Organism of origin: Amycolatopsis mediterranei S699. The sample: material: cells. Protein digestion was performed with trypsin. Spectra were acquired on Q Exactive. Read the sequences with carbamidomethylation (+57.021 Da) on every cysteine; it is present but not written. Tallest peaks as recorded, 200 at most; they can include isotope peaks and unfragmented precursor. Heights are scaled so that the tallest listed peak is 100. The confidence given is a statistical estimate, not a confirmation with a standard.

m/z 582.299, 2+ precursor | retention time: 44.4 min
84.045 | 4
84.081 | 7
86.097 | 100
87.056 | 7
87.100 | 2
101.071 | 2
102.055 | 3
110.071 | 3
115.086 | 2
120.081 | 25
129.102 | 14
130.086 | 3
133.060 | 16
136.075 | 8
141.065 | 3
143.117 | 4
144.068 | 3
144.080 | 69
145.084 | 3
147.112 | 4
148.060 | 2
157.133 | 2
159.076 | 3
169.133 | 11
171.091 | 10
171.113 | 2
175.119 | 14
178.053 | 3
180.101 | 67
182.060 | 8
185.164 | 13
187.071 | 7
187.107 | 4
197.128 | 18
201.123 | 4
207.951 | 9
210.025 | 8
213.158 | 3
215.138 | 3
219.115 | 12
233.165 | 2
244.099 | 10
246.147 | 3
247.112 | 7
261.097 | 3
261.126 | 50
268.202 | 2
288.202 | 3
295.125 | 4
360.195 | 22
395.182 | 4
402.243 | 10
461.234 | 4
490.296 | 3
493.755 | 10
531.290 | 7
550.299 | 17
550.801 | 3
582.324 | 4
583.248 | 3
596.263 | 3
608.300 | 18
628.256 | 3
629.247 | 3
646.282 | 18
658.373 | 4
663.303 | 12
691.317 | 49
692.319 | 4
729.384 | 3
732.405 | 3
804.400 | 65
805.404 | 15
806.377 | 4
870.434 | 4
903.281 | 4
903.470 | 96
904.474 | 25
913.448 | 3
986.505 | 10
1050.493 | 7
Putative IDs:
1. IM[+15.9949]VICENLR - 99%
Elemental formula: C48H86N14O15S2 | Calculated mass: 1162.5839 Da | Bonds covered: 7 of 8 | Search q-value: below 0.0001 | Order not shown by the fragments: I1-M2
Fragment assignments: 84.05 Imm-E-H2O; 86.10 Imm-L/I; 87.06 Imm-N; 87.10 Imm-L/I iso1; 102.06 Imm-E; 175.12 y1; 185.16 int. VI-CO; 197.13 b2-CH4SO; 213.16 int. VI; 219.12 int. M[+15.9949]V-CO; 247.11 int. M[+15.9949]V; 261.13 b2; 288.20 y2; 360.20 b3; 402.24 y3; 531.29 y4; 550.30 prec-CH4SO++; 550.80 prec-CH4SO++ iso1; 691.32 y5; 692.32 y5 iso1; 804.40 y6; 805.40 y6 iso1; 903.47 y7; 904.47 y7 iso1; 986.51 y8-CH4SO